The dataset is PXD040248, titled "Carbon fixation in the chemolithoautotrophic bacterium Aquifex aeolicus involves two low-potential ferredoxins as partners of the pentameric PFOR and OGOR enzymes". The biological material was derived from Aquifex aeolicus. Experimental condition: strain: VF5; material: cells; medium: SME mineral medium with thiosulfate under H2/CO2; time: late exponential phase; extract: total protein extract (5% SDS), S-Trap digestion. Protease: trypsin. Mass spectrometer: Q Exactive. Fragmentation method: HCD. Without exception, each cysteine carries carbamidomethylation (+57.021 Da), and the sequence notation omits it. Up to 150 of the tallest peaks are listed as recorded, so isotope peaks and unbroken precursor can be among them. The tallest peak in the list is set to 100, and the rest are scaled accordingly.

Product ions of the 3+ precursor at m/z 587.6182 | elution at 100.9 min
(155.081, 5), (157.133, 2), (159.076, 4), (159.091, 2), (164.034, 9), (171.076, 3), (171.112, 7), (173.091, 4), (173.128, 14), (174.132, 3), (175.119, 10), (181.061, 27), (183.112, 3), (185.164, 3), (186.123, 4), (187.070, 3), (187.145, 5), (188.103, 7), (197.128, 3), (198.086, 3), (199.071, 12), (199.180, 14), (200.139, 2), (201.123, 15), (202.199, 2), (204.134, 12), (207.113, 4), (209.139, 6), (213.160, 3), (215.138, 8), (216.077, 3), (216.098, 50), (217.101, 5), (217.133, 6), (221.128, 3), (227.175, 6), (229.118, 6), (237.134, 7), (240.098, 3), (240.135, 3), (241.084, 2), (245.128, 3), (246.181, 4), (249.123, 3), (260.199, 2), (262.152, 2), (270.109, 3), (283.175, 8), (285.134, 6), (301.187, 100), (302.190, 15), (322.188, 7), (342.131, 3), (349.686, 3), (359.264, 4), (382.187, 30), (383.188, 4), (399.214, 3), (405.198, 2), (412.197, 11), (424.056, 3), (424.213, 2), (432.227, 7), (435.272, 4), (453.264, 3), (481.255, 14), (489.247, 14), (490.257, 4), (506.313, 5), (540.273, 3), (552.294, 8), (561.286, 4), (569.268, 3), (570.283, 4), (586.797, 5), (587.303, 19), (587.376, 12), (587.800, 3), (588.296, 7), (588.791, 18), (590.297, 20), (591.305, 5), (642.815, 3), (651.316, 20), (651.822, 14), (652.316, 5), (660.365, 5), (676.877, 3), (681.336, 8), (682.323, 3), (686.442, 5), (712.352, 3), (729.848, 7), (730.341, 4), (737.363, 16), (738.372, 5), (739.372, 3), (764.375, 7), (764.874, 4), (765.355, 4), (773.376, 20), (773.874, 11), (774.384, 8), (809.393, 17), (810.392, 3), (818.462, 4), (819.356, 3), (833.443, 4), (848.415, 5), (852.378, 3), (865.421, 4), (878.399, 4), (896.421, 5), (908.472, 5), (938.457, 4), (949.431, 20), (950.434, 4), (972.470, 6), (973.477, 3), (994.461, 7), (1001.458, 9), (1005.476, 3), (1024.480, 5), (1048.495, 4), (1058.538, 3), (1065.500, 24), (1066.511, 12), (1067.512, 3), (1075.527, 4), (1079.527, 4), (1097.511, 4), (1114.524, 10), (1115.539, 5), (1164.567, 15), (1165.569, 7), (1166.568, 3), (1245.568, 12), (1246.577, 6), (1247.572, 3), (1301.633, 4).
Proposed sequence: SQPFHVAEQFTGMPGK
Estimated confidence: 0.99
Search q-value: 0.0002; From protein: ATP synthase subunit beta (atpD, O67828); Organism: Aquifex aeolicus; Specificity: one end was not made by the enzyme; Residues whose order the peaks leave open: S1-Q2, P3-F4, G15-K16
Annotated peaks: 301.187 -> y3 | 216.098 -> b2 | 382.187 -> int. PFH | 1065.500 -> y10 | 651.316 -> y12^2 | 773.376 -> y14^2 | 590.297 -> y6 | 737.363 -> y7 | 302.190 -> y3 M+1 | 1164.567 -> y11 | 481.255 -> int. PFHV | 651.822 -> y12^2 M+1 | 489.247 -> y5 | 204.134 -> y2 | 1066.511 -> y10 M+1 | 199.071 -> b2-NH3 | 773.874 -> y14^2 M+1 | 552.294 -> int. PFHVA | 283.175 -> y3-H2O | 681.336 -> int. PFHVAE | 764.375 -> y14-H2O^2 | 237.134 -> int. HV | 188.103 -> a2 | 994.461 -> y9 | 171.112 -> int. VA | 1165.569 -> y11 M+1 | 432.227 -> y4 | 285.134 -> int. FH | 209.139 -> int. HV-CO | 738.372 -> y7 M+1 | 217.101 -> b2 M+1 | 591.305 -> y6 M+1 | 896.421 -> b8 | 155.081 -> int. PG | 1024.480 -> b9 | 1301.633 -> y12 | 865.421 -> y8 | 764.874 -> y14-H2O^2 M+1 | 186.123 -> y2-H2O | 159.076 -> int. TG | 383.188 -> int. PFH M+1 | 245.128 -> y5^2 | 1166.568 -> y11 M+2 | 1067.512 -> y10 M+2 | 221.128 -> int. FT-CO | 249.123 -> int. FT | 739.372 -> y7 M+2 | 198.086 -> b2-H2O | 424.213 -> y8-H2O^2